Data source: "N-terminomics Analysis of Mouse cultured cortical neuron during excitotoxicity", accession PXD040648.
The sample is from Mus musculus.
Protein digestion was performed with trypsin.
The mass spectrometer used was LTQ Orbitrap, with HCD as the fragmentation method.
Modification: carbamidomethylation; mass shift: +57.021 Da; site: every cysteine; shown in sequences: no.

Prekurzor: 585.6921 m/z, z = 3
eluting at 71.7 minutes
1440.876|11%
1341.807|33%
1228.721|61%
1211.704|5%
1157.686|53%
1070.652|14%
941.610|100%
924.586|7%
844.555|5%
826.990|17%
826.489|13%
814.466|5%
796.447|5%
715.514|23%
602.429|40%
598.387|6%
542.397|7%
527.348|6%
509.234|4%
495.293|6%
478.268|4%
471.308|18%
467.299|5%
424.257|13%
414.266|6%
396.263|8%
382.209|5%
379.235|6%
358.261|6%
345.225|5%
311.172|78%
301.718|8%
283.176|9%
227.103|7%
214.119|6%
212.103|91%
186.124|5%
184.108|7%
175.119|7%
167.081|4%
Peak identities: 175.119: y1 +R | 345.225: y3 +GI | 602.429: y5 +PK[Dimethyl:2H(4)] | 301.718: y5(2+) | 715.514: y6 +I | 358.261: y6(2+) | 844.555: y7 +E | 941.610: y8 +P | 471.308: y8(2+) | 1070.652: y9 +E | 1157.686: y10 +S | 1228.721: y11 +A | 1341.807: y12 +L | 1440.876: y13 +V | 826.489: y15(2+) +PN | 414.266: b4 | 527.348: b5 +L | 598.387: b6 +A | 814.466: b8 +SE | 924.586: y8-NH3 | 1211.704: y11-NH3 | 796.447: b8-H2O | 184.108: int PN-CO | 186.124: int NV-CO | 212.103: int PN | 214.119: int NV | 227.103: int EP | 311.172: int PNV | 424.257: int PNVL | 495.293: int PNVLA | 826.990: y15(2+)+i
Best match: [Dimethyl:2H(4)]-APNVLASEPEIPK[Dimethyl:2H(4)]GIR
Assignment confidence: 90%
PTMs: a deuterated dimethyl label on the N-terminus and a deuterated dimethyl label on K13 | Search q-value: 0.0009 | From protein: Adenylate kinase 2, mitochondrial (Ak2, Q9WTP6) | Species: Mus musculus | Neutral mass: 1754.054 Da | Order taken from the database: P2-N3, P12-K13, G14-I15